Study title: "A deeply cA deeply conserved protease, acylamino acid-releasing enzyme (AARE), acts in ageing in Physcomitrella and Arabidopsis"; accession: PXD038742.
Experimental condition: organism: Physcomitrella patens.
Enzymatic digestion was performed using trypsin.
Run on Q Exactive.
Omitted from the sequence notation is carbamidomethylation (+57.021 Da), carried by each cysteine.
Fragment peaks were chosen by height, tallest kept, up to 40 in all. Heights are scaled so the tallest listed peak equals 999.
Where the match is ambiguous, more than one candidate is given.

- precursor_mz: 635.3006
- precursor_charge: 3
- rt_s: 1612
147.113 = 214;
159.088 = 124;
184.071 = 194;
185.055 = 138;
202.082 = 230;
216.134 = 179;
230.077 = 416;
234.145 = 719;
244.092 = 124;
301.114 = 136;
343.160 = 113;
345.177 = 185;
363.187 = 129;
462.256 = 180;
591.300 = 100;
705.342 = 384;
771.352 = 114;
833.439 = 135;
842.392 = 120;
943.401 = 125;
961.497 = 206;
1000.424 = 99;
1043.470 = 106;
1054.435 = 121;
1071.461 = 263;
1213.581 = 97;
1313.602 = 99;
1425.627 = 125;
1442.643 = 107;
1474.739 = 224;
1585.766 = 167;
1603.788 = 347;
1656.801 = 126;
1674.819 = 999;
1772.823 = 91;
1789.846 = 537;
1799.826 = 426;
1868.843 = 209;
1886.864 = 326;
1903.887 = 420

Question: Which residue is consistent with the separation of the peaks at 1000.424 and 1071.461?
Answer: The two peaks differ by 71.037; this matches alanine (A), residue mass 71.037.

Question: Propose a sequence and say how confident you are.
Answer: NDAENRGWGAKNEVESK
Confidence: very strong
Other contenders: -

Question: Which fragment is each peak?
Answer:
147.113,y1
234.145,y2
363.187,y3
462.256,y4
591.300,y5
705.342,y6
833.439,y7
961.497,y9
1474.739,y13
1603.788,y14
1674.819,y15
1789.846,y16
230.077,b2
301.114,b3
943.401,b8
1000.424,b9
1071.461,b10
1313.602,b12
1442.643,b13
771.352,b14++
216.134,y2-H2O
345.177,y3-H2O
1585.766,y14-H2O
1656.801,y15-H2O
1772.823,y16-NH3
1054.435,b10-NH3
202.082,a2
1043.470,a10
1903.887,precursor
244.092,EN internal
343.160,NEV internal

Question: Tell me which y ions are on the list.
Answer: y1, y2, y3, y4, y5, y6, y7, y9, y13, y14, y15 and y16.

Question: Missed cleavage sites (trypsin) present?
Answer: 2 skipped, after R6 and K11.

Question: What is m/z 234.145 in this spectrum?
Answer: The signal at m/z 234.145 corresponds to y2, namely the last 2 residues (SK), charge 1+.